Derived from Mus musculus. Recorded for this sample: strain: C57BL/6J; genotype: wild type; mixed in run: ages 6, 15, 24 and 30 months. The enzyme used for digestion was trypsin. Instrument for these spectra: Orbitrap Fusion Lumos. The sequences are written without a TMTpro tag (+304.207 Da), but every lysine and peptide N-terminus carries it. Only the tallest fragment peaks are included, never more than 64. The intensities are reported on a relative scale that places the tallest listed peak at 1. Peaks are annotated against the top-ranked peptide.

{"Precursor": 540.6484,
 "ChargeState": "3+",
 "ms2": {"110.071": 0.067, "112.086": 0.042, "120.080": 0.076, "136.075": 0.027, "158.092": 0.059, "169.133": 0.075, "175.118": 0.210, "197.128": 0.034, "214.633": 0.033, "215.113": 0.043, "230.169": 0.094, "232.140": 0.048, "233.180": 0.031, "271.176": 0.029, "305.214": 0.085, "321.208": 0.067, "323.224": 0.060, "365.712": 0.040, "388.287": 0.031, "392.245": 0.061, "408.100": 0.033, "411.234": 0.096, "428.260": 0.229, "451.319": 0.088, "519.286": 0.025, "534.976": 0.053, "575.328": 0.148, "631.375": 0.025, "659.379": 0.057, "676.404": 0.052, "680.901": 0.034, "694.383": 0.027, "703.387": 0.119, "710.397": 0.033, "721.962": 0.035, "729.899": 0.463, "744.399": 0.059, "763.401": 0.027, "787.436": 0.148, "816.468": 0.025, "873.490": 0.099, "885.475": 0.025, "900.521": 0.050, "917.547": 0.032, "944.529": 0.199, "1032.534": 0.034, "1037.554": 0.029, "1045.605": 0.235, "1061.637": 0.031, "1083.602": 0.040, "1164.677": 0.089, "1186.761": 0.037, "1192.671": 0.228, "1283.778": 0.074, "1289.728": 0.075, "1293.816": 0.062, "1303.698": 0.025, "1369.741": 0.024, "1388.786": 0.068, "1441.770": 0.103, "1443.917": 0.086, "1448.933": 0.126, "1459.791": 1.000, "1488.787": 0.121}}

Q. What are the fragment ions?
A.
175.118  y1
232.140  y2
428.260  y4
214.633  y4(2+)
575.328  y5
703.387  y6
816.468  y7
873.490  y8
944.529  y9
392.245  b1
676.404  b3
917.547  b6
1045.605  b7
1192.671  b8
1289.728  b9
1388.786  b10
158.092  y1-NH3
215.113  y2-NH3
411.234  y4-NH3
1083.602  y10-NH3
659.379  b3-NH3
365.712  b4-NH3(2+)
787.436  b5-NH3
900.521  b6-NH3
1164.677  a8
534.976  p-NH3(3+)
169.133  internal PV-CO
197.128  internal PV
112.086  imm R-NH3
120.080  imm F
305.214  whole tag

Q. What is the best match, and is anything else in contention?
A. SQRAGLQFPVGR
Match probability: 0.99
Next best: n/a

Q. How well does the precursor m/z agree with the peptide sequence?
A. From the calculated m/z, 540.6482, an error of +0.3 ppm follows.